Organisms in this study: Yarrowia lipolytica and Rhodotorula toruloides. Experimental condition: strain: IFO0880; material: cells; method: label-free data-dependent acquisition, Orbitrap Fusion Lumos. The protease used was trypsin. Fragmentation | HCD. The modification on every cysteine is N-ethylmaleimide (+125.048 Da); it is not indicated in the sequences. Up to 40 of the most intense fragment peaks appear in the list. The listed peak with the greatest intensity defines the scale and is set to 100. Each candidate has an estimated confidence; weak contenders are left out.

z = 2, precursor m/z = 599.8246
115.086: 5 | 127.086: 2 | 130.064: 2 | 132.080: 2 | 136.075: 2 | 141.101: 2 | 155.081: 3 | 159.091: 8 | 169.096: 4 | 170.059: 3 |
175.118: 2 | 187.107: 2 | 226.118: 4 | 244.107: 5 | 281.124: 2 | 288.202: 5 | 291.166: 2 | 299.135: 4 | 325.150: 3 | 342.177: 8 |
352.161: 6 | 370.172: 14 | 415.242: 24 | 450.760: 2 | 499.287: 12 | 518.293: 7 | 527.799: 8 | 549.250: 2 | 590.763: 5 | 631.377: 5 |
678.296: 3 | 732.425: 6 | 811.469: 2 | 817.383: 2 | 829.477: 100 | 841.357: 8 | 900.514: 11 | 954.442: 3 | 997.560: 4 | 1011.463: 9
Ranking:
1) SGGPAPTITELR (0.99)
Formula: C51H87N15O18
Theoretical neutral mass: 1197.6354 Da
Share of listed intensity explained: 78%
Bonds covered: 9 of 11
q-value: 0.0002
Neutral mass: 1197.635 Da
Peak assignments:
127.086	int GP-CO
141.101	int PA-CO
155.081	int GP
169.096	int PA
175.118	y1
226.118	int GPA
281.124	b4-H2O
288.202	y2
299.135	b4
342.177	a5
352.161	b5-H2O
370.172	b5
415.242	y7²⁺
450.760	y8²⁺
499.287	y9²⁺
518.293	y4
527.799	y10²⁺
631.377	y5
732.425	y6
811.469	y7-H2O
829.477	y7
900.514	y8
997.560	y9